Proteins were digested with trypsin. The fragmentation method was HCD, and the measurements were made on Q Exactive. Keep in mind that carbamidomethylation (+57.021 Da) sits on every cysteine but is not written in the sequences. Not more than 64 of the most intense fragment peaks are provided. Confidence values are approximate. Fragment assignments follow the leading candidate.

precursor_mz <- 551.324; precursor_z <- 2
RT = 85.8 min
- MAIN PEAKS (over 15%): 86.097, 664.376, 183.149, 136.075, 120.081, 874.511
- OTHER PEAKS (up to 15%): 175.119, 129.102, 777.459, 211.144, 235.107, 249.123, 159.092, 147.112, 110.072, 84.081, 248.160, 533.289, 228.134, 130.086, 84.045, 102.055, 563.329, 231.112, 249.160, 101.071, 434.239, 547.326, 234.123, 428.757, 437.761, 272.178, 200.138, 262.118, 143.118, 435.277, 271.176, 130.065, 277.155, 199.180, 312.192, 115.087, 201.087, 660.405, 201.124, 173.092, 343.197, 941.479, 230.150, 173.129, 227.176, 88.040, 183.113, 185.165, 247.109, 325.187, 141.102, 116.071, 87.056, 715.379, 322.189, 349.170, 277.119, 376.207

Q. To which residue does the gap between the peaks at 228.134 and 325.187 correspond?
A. Measured gap 97.053 versus residue mass 97.053: a match to proline (P).

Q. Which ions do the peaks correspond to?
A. {"y1 +R": 175.119, "y2 +F": 322.189, "y3 +L": 435.277, "y4 +Q": 563.329, "y5 +T": 664.376, "y6 +I": 777.459, "y7 +P": 874.511, "y7^2+": 437.761, "b3 +GGL": 228.134, "b4 +P": 325.187, "y7-18^2+": 428.757, "a2": 87.056, "a3": 200.138, "LP-28 internal": 183.149, "LP internal": 211.144, "PIT internal": 312.192, "ITQ internal": 343.197, "Q-17 immonium": 84.045, "L/I immonium": 86.097, "Q immonium": 101.071, "F immonium": 120.081}

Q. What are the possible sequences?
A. GGLPITQLFR, very high, 99%

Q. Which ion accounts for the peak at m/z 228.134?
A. m/z 228.134 is b3: the first 3 residues (GGL), charge 1+.

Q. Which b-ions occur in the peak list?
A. b3 and b4.